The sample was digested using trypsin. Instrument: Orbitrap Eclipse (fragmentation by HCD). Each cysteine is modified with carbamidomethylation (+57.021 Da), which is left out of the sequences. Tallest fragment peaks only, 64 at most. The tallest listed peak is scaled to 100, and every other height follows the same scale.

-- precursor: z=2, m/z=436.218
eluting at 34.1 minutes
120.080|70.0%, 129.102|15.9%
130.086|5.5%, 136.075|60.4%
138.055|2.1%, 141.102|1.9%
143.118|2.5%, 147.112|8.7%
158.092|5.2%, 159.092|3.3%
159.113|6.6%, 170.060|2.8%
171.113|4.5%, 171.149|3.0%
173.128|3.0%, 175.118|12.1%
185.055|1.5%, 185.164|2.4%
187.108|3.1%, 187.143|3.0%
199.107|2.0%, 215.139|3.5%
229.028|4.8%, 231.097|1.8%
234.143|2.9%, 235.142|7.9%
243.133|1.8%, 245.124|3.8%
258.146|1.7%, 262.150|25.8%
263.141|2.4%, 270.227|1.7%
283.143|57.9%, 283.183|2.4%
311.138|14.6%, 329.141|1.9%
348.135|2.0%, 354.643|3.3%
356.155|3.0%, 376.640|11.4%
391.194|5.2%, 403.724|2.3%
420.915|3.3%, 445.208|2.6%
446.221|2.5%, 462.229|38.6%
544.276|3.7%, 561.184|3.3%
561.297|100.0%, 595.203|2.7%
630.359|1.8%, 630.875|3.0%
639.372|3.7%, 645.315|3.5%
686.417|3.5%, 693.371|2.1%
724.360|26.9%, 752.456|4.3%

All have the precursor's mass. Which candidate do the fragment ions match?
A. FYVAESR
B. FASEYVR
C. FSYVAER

A. The b and y ions that match come to 7 for A, 2 for B and 2 for C.

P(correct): 99%
Identified fragments: 175.118 y1 | 262.150 y2 | 391.194 y3 | 462.229 y4 | 561.297 y5 | 724.360 y6 | 311.138 b2 | 158.092 y1-NH3 | 245.124 y2-NH3 | 544.276 y5-NH3 | 283.143 a2 | 143.118 int(VA-CO) | 171.113 int(VA) | 120.080 imm F | 136.075 imm Y